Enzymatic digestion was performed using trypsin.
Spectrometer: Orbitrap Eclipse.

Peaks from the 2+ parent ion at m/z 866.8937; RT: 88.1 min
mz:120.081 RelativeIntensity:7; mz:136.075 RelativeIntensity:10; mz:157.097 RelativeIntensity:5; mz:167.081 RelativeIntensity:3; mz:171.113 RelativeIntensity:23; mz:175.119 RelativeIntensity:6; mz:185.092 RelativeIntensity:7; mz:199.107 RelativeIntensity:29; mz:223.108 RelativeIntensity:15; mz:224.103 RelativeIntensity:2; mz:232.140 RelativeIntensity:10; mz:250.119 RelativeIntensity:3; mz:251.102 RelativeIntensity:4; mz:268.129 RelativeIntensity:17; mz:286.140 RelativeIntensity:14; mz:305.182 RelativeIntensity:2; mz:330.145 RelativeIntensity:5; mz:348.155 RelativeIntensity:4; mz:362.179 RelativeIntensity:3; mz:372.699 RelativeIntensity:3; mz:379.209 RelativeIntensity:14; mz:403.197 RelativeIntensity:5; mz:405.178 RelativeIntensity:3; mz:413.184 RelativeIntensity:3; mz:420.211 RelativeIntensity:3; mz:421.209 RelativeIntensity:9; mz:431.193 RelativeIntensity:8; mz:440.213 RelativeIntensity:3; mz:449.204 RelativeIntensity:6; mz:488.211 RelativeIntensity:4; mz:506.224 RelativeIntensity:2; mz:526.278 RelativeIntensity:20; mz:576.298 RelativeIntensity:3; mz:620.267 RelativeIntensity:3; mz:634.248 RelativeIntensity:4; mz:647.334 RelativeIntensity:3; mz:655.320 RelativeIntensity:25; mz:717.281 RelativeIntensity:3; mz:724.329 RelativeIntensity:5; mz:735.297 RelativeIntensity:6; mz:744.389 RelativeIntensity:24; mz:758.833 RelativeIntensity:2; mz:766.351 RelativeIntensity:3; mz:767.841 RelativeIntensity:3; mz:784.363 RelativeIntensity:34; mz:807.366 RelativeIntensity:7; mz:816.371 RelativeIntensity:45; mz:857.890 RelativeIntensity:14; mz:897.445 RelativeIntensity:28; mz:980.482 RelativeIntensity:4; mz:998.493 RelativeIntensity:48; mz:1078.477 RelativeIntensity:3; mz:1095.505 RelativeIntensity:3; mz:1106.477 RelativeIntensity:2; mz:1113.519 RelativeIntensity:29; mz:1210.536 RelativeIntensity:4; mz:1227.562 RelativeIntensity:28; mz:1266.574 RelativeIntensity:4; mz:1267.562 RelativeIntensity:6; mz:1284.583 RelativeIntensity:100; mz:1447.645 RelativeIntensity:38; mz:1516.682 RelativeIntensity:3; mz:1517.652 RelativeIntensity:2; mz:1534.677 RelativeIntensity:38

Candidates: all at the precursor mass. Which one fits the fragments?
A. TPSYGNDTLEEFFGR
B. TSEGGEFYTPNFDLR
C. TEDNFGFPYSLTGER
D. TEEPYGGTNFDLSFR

Answer: A, TPSYGNDTLEEFFGR.

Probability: 99%
Fragment ions: 1284.583 [y11+], 998.493 [y8+], 816.371 [y14++], 1534.677 [y13+], 1447.645 [y12+], 784.363 [y6+], 199.107 [b2+], 1113.519 [y9+], 1227.562 [y10+], 897.445 [y7+], 655.320 [y5+], 171.113 [a2+], 526.278 [y4+], 268.129 [b3-H2O+], 223.108 [int SY-CO], 286.140 [b3+], 857.890 [precursor-H2O++], 379.209 [y3+], 232.140 [y2+], 136.075 [imm Y], 421.209 [a4+], 431.193 [b4-H2O+], 120.081 [imm F], 185.092 [int PS], 807.366 [y14-H2O++], 1267.562 [y11-NH3+], 175.119 [y1+], 735.297 [b7+], 449.204 [b4+], 330.145 [int PSY-H2O], 157.097 [int PS-CO], 724.329 [y12++], 634.248 [int PSYGND], 251.102 [int SY], 348.155 [int PSY], 1266.574 [y11-H2O+], 980.482 [y8-H2O+], 1210.536 [y10-NH3+], 488.211 [b5-H2O+], 1516.682 [y13-H2O+], 717.281 [b7-H2O+], 167.081 [int PS-H2O], 766.351 [y6-H2O+], 1078.477 [b10+], 405.178 [int PSYG], 620.267 [b6+], 1095.505 [y9-H2O+], 362.179 [y3-NH3+], 767.841 [y13++], 1517.652 [y13-NH3+], 758.833 [y13-H2O++], 506.224 [b5+]